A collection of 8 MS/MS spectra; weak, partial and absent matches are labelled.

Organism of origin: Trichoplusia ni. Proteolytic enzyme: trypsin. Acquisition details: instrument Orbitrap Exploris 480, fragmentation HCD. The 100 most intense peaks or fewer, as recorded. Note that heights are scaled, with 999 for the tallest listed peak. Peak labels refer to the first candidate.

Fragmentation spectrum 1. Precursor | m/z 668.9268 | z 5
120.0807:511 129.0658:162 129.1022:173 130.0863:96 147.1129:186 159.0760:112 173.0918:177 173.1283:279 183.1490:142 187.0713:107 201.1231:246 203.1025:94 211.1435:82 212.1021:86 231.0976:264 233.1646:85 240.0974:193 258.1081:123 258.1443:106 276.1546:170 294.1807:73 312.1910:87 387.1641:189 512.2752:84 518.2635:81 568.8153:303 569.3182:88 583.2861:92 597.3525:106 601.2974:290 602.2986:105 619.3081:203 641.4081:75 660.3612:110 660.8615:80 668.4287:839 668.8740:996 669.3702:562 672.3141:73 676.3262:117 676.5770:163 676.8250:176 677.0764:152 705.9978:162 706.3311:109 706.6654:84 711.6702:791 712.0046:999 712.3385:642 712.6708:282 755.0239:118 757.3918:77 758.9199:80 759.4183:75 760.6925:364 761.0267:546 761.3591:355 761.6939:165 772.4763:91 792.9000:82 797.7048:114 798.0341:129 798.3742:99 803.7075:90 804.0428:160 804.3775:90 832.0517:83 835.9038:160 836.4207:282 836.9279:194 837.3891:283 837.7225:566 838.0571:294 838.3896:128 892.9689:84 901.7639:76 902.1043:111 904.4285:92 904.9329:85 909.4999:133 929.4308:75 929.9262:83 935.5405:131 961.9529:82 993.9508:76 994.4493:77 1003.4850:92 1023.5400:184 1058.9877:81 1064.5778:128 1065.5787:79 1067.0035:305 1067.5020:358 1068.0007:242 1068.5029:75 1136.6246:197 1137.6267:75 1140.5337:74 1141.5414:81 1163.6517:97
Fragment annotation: 147.11: y1 | 276.15: y2 | 203.10: y3++ | 1003.49: y9 | 835.90: y15++ | 904.43: y16++ | 1067.00: y19++ | 711.67: y19+++ | 760.69: y20+++ | 803.71: y21+++ | 837.39: y22+++ | 258.11: b2 | 518.26: b4 | 619.31: b5 | 129.10: y1-H2O | 130.09: y1-NH3 | 258.14: y2-H2O | 240.10: b2-H2O | 387.16: b3-H2O | 601.30: b5-H2O | 294.18: internal-LTP-H2O | 312.19: internal-LTP | 120.08: imm. F | 602.30: b5-H2O 13C | 712.00: y19+++ 13C | 712.34: y19+++ 13C2 | 712.67: y19+++ 13C3 | 761.03: y20+++ 13C | 761.36: y20+++ 13C2 | 761.69: y20+++ 13C3 | 804.04: y21+++ 13C | 804.38: y21+++ 13C2 | 837.72: y22+++ 13C | 838.06: y22+++ 13C2 | 838.39: y22+++ 13C3 | 904.93: y16++ 13C | 1067.50: y19++ 13C | 1068.00: y19++ 13C2 | 1068.50: y19++ 13C3
Peptide call: EQFLTPLTEFPNNHSEASRHPDLSSVEEK as its M+2 isotope
Match confidence: 0.99
Formula: C145H220N40O51
Matched intensity: 51%
Cleavages seen: 13 of 28
Protein's organism: Trichoplusia ni

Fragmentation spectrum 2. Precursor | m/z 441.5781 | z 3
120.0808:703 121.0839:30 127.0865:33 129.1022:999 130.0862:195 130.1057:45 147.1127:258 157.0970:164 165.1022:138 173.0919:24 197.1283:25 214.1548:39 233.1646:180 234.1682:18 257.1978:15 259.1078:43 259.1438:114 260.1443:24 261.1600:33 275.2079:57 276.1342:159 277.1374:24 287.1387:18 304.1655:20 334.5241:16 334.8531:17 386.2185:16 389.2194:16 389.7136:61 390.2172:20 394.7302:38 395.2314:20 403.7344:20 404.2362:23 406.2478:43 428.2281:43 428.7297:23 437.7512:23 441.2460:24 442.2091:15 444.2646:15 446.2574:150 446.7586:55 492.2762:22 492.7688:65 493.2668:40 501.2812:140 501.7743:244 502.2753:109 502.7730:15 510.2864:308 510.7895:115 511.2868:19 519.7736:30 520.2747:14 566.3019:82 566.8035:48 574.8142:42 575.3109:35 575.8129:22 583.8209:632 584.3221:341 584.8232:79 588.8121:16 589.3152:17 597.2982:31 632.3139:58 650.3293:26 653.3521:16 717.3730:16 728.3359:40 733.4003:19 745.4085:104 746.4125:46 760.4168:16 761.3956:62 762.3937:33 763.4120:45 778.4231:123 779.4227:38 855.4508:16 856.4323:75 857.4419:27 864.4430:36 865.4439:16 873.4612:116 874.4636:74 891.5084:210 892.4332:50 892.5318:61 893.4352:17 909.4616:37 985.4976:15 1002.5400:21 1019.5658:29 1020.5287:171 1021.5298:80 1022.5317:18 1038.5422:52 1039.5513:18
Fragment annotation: 147.11: y1 | 275.21: y2 | 406.25: y3 | 778.42: y6 | 389.71: y6++ | 891.51: y7 | 446.26: y7++ | 1019.57: y8 | 510.29: y8++ | 583.82: y9++ | 157.10: b1 | 304.17: b2 | 588.81: b9++ | 130.09: y1-NH3 | 257.20: y2-H2O | 389.22: y3-NH3 | 259.14: y4-H2O++ | 760.42: y6-H2O | 761.40: y6-NH3 | 1002.54: y8-NH3 | 501.28: y8-H2O++ | 501.77: y8-NH3++ | 574.81: y9-H2O++ | 129.10: a1 | 260.14: internal-MK | 276.13: internal-FQ | 120.08: imm. F | 121.08: imm. F 13C | 130.11: a1 13C | 277.14: internal-FQ 13C | 390.22: y6++ 13C | 446.76: y7++ 13C | 502.28: y8-NH3++ 13C | 502.77: y8-NH3++ 13C2 | 510.79: y8++ 13C | 511.29: y8++ 13C2 | 575.31: y9-H2O++ 13C | 575.81: y9-H2O++ 13C2 | 584.32: y9++ 13C | 584.82: y9++ 13C2 | 589.32: b9++ 13C | 762.39: y6-NH3 13C | 779.42: y6 13C
Peptide call: [+43.0058]-LFQLSREMKK
Match confidence: 0.85
Formula: C58H99N17O16S
Matched intensity: 71%
Cleavages seen: 7 of 9
Protein's organism: Trichoplusia ni

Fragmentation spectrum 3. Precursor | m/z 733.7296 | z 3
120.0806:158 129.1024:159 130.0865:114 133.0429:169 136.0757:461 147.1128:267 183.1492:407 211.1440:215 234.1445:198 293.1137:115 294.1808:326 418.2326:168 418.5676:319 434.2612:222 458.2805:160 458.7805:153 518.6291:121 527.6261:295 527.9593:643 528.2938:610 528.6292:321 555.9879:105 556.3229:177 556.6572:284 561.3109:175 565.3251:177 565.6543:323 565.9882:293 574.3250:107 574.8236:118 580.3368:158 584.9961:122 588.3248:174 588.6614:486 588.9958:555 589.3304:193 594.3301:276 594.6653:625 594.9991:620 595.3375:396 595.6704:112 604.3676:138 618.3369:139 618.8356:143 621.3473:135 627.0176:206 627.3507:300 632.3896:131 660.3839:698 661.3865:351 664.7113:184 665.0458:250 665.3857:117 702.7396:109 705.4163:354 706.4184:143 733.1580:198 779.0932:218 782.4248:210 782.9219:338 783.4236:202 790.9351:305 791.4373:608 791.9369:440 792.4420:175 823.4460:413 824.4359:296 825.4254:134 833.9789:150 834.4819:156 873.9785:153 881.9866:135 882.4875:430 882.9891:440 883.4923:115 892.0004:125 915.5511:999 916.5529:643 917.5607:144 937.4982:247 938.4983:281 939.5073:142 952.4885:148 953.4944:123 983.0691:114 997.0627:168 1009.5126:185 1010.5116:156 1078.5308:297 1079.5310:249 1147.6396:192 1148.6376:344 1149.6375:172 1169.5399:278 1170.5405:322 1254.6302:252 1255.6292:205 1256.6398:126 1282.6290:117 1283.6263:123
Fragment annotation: 147.11: y1 | 234.14: y2 | 434.26: y4 | 604.37: y6 | 705.42: y7 | 915.55: y9 | 458.28: y9++ | 561.31: b5 | 660.38: b6 | 823.45: b7 | 952.49: b8 | 1009.51: b9 | 1169.54: b10 | 1282.63: b11 | 129.10: y1-H2O | 130.09: y1-NH3 | 120.08: b2-NH3++ | 632.39: a6 | 1254.63: a11 | 133.04: imm. C(cam) | 136.08: imm. Y | 458.78: y9++ 13C | 661.39: b6 13C | 706.42: y7 13C | 916.55: y9 13C | 917.56: y9 13C2 | 953.49: b8 13C | 1010.51: b9 13C | 1170.54: b10 13C | 1255.63: a11 13C | 1256.64: a11 13C2 | 1283.63: b11 13C
Peptide call: RVSAFVYEGC[+57.0215]LPLTGITVSK as its M+2 isotope
Match confidence: 0.99
Formula: C99H161N25O29S
Matched intensity: 32%
Cleavages seen: 12 of 19
Protein's organism: Trichoplusia ni

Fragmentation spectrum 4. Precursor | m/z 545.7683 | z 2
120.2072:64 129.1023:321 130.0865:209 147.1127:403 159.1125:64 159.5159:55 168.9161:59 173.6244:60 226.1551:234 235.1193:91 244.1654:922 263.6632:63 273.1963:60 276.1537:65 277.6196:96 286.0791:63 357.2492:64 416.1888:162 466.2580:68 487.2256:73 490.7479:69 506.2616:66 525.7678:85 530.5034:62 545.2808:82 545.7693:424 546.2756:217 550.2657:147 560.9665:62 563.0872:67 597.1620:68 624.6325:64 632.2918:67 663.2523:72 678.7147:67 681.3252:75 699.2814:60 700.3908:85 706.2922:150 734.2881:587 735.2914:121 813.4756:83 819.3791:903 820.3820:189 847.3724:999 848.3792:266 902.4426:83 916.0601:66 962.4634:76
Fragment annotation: 147.11: y1 | 244.17: y2 | 357.25: y3 | 416.19: b3 | 663.25: b5 | 734.29: b6 | 847.37: b7 | 129.10: y1-H2O | 130.09: y1-NH3 | 226.16: y2-H2O | 706.29: a6 | 819.38: a7 | 545.77: prec++ | 546.28: prec++ 13C | 735.29: b6 13C | 820.38: a7 13C | 848.38: b7 13C
Peptide call: [+57.0215]-RSDC[+57.0215]SALPK
Match confidence: 0.60
Close rivals: RSD[+57.0215]C[+57.0215]SALPK, probability 0.05

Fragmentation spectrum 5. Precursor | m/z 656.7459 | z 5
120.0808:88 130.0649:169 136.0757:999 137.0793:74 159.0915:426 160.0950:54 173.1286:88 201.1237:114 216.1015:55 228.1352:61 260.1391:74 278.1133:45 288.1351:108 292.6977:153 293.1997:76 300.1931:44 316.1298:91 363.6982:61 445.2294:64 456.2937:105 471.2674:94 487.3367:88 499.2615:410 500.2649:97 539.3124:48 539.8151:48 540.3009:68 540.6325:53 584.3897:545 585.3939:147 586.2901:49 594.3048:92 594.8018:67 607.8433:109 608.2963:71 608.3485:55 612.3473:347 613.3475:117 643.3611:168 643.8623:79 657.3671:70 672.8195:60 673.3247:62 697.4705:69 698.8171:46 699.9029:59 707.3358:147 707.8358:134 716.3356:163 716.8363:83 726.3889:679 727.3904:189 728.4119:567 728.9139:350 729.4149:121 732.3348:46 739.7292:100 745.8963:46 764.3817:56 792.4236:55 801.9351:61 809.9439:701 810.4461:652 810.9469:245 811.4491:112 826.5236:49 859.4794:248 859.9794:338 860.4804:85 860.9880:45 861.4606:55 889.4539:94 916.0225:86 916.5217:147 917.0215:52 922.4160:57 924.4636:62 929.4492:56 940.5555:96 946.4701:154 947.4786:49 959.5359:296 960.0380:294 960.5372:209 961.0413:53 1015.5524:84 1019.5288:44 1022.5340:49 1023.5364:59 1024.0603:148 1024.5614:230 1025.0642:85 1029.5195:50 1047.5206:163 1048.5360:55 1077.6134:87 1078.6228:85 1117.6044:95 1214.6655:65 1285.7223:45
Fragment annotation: 487.34: y4 | 584.39: y5 | 292.70: y5++ | 697.47: y6 | 826.52: y7 | 940.56: y8 | 1077.61: y9 | 539.31: y9++ | 1214.67: y10 | 607.84: y10++ | 1285.72: y11 | 643.36: y11++ | 699.90: y12++ | 728.41: y13++ | 809.94: y14++ | 540.30: y14+++ | 859.48: y15++ | 916.02: y16++ | 959.54: y17++ | 1024.06: y18++ | 499.26: b4 | 612.35: b5 | 726.39: b6 | 363.70: b6++ | 889.45: b7 | 445.23: b7++ | 946.47: b8 | 1047.52: b9 | 1015.55: y18-NH3++ | 929.45: b8-NH3 | 1029.52: b9-H2O | 608.30: b10-H2O++ | 672.82: b11-H2O++ | 716.34: b12-H2O++ | 471.27: a4 | 861.46: a7 | 1019.53: a9 | 173.13: internal-SL-CO | 201.12: internal-SL | 228.14: internal-IN | 260.14: internal-TW-CO | 278.11: internal-NY | 288.14: internal-TW | 300.19: internal-SLV | 316.13: internal-WE | 136.08: imm. Y | 159.09: imm. W | 137.08: imm. Y 13C | 160.10: imm. W 13C | 293.20: y5++ 13C | 500.26: b4 13C | 539.82: y9++ 13C | 540.63: y14+++ 13C | 585.39: y5 13C | 608.35: y10++ 13C | 613.35: b5 13C | 643.86: y11++ 13C | 673.32: b11-H2O++ 13C | 716.84: b12-H2O++ 13C | 727.39: b6 13C | 728.91: y13++ 13C | 729.41: y13++ 13C2 | 810.45: y14++ 13C | 810.95: y14++ 13C2 | 811.45: y14++ 13C3 | 859.98: y15++ 13C | 860.48: y15++ 13C2 | 860.99: y15++ 13C3 | 916.52: y16++ 13C | 917.02: y16++ 13C2 | 947.48: b8 13C | 960.04: y17++ 13C | 960.54: y17++ 13C2 | 961.04: y17++ 13C3 | 1024.56: y18++ 13C | 1025.06: y18++ 13C2 | 1078.62: y9 13C
Peptide call: [+43.0058]-ERGIINYGTWESLVYGIAHHNELPALRK
Match confidence: 0.75

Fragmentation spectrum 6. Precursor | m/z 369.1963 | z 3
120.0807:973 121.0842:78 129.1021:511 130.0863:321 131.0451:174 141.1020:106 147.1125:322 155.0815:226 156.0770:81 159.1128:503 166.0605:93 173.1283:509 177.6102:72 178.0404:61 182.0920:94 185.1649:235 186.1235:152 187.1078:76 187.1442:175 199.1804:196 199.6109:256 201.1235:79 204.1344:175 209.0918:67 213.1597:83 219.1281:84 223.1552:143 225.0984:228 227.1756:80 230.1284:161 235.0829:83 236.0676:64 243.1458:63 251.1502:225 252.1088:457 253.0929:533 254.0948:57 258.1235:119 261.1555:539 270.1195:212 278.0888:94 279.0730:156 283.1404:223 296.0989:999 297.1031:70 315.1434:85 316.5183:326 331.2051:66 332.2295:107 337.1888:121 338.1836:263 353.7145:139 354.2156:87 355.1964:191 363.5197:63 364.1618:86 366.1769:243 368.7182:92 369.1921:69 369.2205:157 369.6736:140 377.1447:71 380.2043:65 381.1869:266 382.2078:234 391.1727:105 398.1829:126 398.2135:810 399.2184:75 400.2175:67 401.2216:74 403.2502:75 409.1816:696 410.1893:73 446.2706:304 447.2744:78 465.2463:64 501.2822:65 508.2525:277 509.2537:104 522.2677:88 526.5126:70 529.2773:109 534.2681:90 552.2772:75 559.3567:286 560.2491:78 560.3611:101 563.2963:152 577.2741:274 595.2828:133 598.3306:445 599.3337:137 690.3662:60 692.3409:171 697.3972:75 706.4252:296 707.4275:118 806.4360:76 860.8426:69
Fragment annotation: 147.11: y1 | 261.16: y2 | 398.21: y3 | 199.61: y3++ | 598.33: y5 | 697.40: y6 | 316.52: y8+++ | 296.10: b2 | 409.18: b3 | 508.25: b4 | 595.28: b5 | 129.10: y1-H2O | 130.09: y1-NH3 | 243.15: y2-H2O | 380.20: y3-H2O | 278.09: b2-H2O | 391.17: b3-H2O | 577.27: b5-H2O | 131.05: a1 | 381.19: a3 | 363.52: prec-NH3+++ | 338.18: internal-SIH | 297.10: b2 13C | 399.22: y3 13C | 509.25: b4 13C | 599.33: y5 13C
Peptide call: [+43.0058]-DHLVSIHNK
Match confidence: 0.80

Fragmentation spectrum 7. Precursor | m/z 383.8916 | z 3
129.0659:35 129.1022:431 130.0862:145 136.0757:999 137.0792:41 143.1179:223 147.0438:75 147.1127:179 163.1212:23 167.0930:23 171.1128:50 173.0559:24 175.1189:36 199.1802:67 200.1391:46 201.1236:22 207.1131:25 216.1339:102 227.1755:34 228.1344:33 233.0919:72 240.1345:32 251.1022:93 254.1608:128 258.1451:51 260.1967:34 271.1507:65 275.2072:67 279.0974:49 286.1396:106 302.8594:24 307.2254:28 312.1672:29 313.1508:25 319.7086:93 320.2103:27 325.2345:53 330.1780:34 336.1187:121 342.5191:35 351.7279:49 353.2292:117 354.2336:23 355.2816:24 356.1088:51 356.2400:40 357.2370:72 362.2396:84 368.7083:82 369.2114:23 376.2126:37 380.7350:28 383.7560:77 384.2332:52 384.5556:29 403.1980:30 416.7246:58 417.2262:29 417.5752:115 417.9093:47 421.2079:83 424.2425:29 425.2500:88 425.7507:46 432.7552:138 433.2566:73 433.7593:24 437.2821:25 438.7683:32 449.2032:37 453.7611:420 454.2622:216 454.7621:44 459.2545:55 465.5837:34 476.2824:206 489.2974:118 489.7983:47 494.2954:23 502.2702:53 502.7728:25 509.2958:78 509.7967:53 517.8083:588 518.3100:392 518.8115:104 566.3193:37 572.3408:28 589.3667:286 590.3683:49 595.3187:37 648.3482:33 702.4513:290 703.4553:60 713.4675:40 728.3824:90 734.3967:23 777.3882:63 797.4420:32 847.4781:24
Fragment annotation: 147.11: y1 | 260.20: y2 | 797.44: y7 | 254.16: b2 | 353.23: b3 | 648.35: b6 | 777.39: b7 | 129.10: y1-H2O | 130.09: y1-NH3 | 325.23: a3 | 354.23: b3 13C
Peptide call: RPVPS[-18.0106]EELIK
Match confidence: 0.20
Close rivals: RPVPSE[-18.0106]ELIK, probability 0.15

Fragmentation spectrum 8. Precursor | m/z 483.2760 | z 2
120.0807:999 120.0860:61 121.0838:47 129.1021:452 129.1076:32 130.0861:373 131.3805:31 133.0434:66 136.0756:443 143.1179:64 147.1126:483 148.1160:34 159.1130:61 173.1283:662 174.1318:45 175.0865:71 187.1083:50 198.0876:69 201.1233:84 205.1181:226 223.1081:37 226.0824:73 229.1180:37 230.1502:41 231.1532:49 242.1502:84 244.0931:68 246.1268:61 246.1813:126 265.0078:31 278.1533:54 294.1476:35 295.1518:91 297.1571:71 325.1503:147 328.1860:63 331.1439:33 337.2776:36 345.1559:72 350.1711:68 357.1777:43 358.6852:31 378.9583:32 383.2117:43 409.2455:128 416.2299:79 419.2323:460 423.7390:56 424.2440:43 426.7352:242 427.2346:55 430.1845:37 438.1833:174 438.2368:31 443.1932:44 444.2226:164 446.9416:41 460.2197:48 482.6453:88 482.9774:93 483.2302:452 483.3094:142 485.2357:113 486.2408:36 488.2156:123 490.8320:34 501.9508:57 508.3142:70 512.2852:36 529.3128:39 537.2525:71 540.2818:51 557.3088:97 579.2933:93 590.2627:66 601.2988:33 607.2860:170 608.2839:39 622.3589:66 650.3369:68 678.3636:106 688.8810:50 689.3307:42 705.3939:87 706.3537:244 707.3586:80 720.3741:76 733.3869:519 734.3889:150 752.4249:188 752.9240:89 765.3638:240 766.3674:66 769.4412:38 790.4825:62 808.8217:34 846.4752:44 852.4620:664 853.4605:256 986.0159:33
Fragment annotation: 147.11: y1 | 246.18: y2 | 409.25: y3 | 508.31: y4 | 622.36: y5 | 705.39: y6 | 852.46: y7 | 426.74: y7++ | 557.31: b5 | 720.37: b6 | 129.10: y1-H2O | 130.09: y1-NH3 | 540.28: b5-NH3 | 529.31: a5 | 297.16: internal-T[-18.0106]NV | 345.16: internal-FT[-18.0106]N | 444.22: internal-FT[-18.0106]NV | 460.22: internal-T[-18.0106]NVY | 120.08: imm. F | 136.08: imm. Y | 121.08: imm. F 13C | 148.12: y1 13C | 427.23: y7++ 13C | 853.46: y7 13C
Peptide call: LFT[-18.0106]NVYVK
Match confidence: 0.90
Formula: C48H72N10O11
Matched intensity: 41%
Cleavages seen: 7 of 7
Protein's organism: Trichoplusia ni